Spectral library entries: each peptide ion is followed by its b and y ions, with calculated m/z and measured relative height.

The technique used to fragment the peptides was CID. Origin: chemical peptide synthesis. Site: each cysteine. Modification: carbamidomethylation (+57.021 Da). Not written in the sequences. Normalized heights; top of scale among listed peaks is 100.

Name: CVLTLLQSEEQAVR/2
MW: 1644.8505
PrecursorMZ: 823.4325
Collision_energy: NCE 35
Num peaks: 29
260.106 7 b2
274.187 8 y2
345.224 15 y3
373.190 13 b3
409.704 2 y7^2
473.283 26 y4
474.238 14 b4
530.275 1 y9^2
586.817 2 y10^2
587.322 20 b5
602.326 40 y5
637.341 4 y11^2
693.883 15 y12^2
700.406 39 b6
731.368 32 y6
743.417 1 y13^2
818.400 25 y7
828.465 3 b7
915.497 23 b8
946.459 82 y8
1044.539 13 b9
1059.543 100 y9
1172.627 29 y10
1173.582 25 b10
1273.675 33 y11
1301.641 16 b11
1372.678 17 b12
1386.759 18 y12
1471.746 46 b13

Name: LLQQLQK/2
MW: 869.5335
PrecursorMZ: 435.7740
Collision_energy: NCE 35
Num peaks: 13
147.113 9 y1
227.175 29 b2
275.171 5 y2
322.690 14 y5^2
355.234 7 b3
379.232 5 y6^2
388.255 5 y3
483.293 3 b4
516.314 19 y4
596.377 9 b5
644.373 100 y5
724.435 13 b6
757.457 6 y6

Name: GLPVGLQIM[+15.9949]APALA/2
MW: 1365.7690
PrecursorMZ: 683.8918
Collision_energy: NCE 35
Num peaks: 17
203.139 2 y2
268.166 2 b3
367.234 16 b4
371.229 25 y4
424.255 7 b5
442.266 39 y5
537.340 100 b6
589.301 36 y6
665.398 52 b7
702.385 36 y7
778.482 27 b8
830.444 98 y8
925.518 32 b9
943.528 5 y9
996.555 30 b10
1000.550 43 y10
1164.645 36 b12

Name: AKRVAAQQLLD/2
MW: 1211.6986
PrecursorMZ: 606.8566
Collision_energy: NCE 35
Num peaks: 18
247.129 2 y2
356.240 4 b3
360.213 2 y3
363.224 2 b7^2
427.254 6 b8^2
455.309 6 b4
483.796 33 b9^2
488.271 3 y4
526.346 22 b5
540.338 100 b10^2
571.338 2 y10^2
597.383 15 b6
725.442 9 b7
758.404 12 y7
853.500 10 b8
857.473 1 y8
966.584 6 b9
1013.574 2 y9

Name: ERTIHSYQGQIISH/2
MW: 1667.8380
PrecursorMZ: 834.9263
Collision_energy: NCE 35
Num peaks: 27
243.109 13 y2
286.151 3 b2
356.193 18 y3
469.277 10 y4
500.283 10 b4
536.762 3 b9^2
600.791 54 b10^2
637.342 41 b5
654.357 26 y6
657.333 64 b11^2
713.875 54 b12^2
724.374 13 b6
757.392 51 b13^2
770.405 49 y13^2
782.416 10 y7
887.437 23 b7
945.479 15 y8
1015.496 36 b8
1032.511 36 y9
1072.517 8 b9
1169.570 23 y10
1200.576 23 b10
1282.654 5 y11
1313.660 46 b11
1383.702 5 y12
1426.744 100 b12
1513.776 38 b13

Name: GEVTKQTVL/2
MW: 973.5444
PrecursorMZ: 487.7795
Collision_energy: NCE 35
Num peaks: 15
187.071 5 b2
231.170 4 y2
286.140 5 b3
372.698 4 b7^2
387.187 6 b4
394.747 10 y7^2
422.232 100 b8^2
460.277 4 y4
515.282 3 b5
588.372 5 y5
643.341 3 b6
689.419 14 y6
744.389 11 b7
788.488 8 y7
843.457 36 b8

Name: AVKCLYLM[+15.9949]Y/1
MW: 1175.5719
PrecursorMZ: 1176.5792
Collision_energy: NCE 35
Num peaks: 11
329.117 1 y2
442.201 5 y3
459.238 11 b4
572.323 16 b5
605.264 5 y4
718.348 14 y5
735.386 48 b6
848.470 100 b7
878.379 12 y6
995.505 73 b8
1006.474 39 y7

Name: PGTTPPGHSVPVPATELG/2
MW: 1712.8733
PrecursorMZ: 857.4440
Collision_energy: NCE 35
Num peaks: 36
357.177 5 b4
419.214 2 y4
454.230 2 b5
466.235 3 b10^2
514.762 4 b11^2
551.282 2 b6
553.796 2 y11^2
564.296 3 b12^2
587.304 71 y6
608.304 2 b7
612.822 4 b13^2
648.341 11 b14^2
679.359 3 y14^2
686.372 6 y7
698.865 7 b15^2
729.883 2 y15^2
745.363 12 b8
763.386 66 b16^2
780.407 2 y16^2
783.425 50 y8
808.918 5 y17^2
819.928 100 b17^2
832.395 6 b9
882.493 3 y9
931.463 56 b10
969.525 4 y10
1028.516 3 b11
1106.584 2 y11
1127.584 93 b12
1163.605 3 y12
1224.637 1 b13
1260.658 2 y13
1295.674 4 b14
1357.711 12 y14
1396.722 1 b15
1525.765 2 b16

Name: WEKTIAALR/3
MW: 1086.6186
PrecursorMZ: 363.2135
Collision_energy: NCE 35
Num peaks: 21
175.119 22 y1
180.124 10 y3^2
215.642 30 y4^2
272.184 7 y5^2
273.140 3 b4^2
288.203 38 y2
316.129 75 b2
322.708 10 y6^2
329.682 18 b5^2
359.240 40 y3
386.756 25 y7^2
400.719 8 b7^2
430.277 100 y4
444.224 3 b3
451.277 52 y8^2
457.261 5 b8^2
543.361 3 y5
545.272 7 b4
644.409 7 y6
658.356 8 b5
729.393 2 b6

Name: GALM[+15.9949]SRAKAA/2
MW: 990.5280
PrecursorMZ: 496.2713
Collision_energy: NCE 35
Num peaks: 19
161.092 3 y2
242.150 6 b3
289.187 3 y3
352.181 19 b7^2
360.224 3 y4
375.700 6 y7^2
389.185 4 b4
416.229 25 b8^2
432.242 30 y8^2
451.747 100 b9^2
467.761 4 y9^2
476.217 1 b5
516.325 2 y5
603.357 12 y6
632.318 6 b6
703.356 20 b7
750.393 9 y7
831.451 11 b8
863.477 2 y8

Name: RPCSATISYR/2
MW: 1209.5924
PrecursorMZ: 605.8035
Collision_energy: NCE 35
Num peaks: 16
175.119 11 y1
338.182 5 y2
355.695 16 y6^2
425.214 5 y3
527.753 37 y9^2
538.298 11 y4
572.261 11 b5
639.346 11 y5
673.309 21 b6
710.383 16 y6
786.393 58 b7
797.415 26 y7
873.425 53 b8
957.446 21 y8
1036.488 63 b9
1054.499 100 y9

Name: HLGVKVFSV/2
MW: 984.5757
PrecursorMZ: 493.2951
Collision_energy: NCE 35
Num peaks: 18
205.118 8 y2
251.150 70 b2
290.179 4 y5^2
308.172 3 b3
352.187 7 y3
391.240 14 b7^2
407.240 11 b4
424.766 2 y8^2
434.756 22 b8^2
451.255 1 y4
535.335 6 b5
579.350 7 y5
634.404 7 b6
678.419 4 y6
735.440 100 y7
781.472 12 b7
848.524 22 y8
868.504 2 b8